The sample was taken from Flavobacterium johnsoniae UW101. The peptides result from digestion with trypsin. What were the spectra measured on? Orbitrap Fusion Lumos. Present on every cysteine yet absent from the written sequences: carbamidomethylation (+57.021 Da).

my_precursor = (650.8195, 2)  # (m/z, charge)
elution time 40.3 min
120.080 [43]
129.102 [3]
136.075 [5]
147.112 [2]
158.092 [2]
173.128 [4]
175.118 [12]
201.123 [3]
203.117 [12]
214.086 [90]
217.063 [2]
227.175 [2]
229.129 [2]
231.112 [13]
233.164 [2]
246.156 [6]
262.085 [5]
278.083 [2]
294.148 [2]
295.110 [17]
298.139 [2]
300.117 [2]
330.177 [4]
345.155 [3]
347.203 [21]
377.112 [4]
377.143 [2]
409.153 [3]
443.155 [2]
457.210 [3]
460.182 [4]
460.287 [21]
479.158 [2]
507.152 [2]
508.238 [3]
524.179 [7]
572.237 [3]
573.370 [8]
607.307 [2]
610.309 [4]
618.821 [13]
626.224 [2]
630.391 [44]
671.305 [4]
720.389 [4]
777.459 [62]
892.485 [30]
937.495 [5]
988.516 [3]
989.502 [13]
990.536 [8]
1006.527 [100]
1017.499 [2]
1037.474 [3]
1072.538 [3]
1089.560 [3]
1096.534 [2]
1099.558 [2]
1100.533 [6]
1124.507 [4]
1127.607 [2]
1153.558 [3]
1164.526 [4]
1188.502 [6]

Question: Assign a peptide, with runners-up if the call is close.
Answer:
- FM(ox)NDFGLITAR, 0.99

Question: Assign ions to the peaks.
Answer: 175.118: y1 | 246.156: y2 | 347.203: y3 | 460.287: y4 | 573.370: y5 | 630.391: y6 | 777.459: y7 | 892.485: y8 | 1006.527: y9 | 1153.558: y10 | 295.110: b2 | 409.153: b3 | 524.179: b4 | 158.092: y1-NH3 | 229.129: y2-NH3 | 330.177: y3-NH3 | 988.516: y9-H2O | 989.502: y9-NH3 | 1089.560: y10-CH4SO | 231.112: b2-CH4SO | 345.155: b3-CH4SO | 460.182: b4-CH4SO | 507.152: b4-NH3 | 1037.474: b9-H2O | 618.821: precursor-CH4SO²⁺ | 227.175: LI internal | 262.085: M(ox)N internal | 377.112: M(ox)ND internal | 377.143: NDF internal | 120.080: imm. F
Looks chimeric with: ISDSDIVDYM(ox)K (2+, m/z 651.30): 147.112: y1 | 201.123: b2 | 294.148: y2 | 457.210: y3 | 572.237: y4 | 671.305: y5 | 1188.502: y10